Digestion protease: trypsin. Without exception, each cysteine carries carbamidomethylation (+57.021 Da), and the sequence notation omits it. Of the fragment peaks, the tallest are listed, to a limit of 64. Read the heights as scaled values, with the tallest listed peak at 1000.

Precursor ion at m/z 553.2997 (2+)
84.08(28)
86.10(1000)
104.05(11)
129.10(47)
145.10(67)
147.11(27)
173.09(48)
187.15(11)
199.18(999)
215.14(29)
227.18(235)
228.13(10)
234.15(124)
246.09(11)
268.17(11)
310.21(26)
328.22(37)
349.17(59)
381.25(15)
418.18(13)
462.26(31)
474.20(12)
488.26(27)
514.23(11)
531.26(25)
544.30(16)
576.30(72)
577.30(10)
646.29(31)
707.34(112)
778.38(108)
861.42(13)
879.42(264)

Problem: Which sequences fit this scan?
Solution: IITAMNLDSK
Probability: 0.99

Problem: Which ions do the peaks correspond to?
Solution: K-NH3 immonium at 84.08, L/I immonium at 86.10, M immonium at 104.05, y1-H2O at 129.10, TA-CO internal at 145.10, y1 at 147.11, TA internal at 173.09, IT-CO internal at 187.15, a2 at 199.18, IT internal at 215.14, b2 at 227.18, NL internal at 228.13, y2 at 234.15, MN internal at 246.09, b3-H2O at 310.21, b3 at 328.22, y3 at 349.17, b4-H2O at 381.25, TAMN internal at 418.18, y4 at 462.26, MNLD internal at 474.20, parent-H2O^2+ at 544.30, y5 at 576.30, y6 at 707.34, y7 at 778.38, y8-H2O at 861.42, y8 at 879.42

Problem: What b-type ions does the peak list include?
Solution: b2 and b3.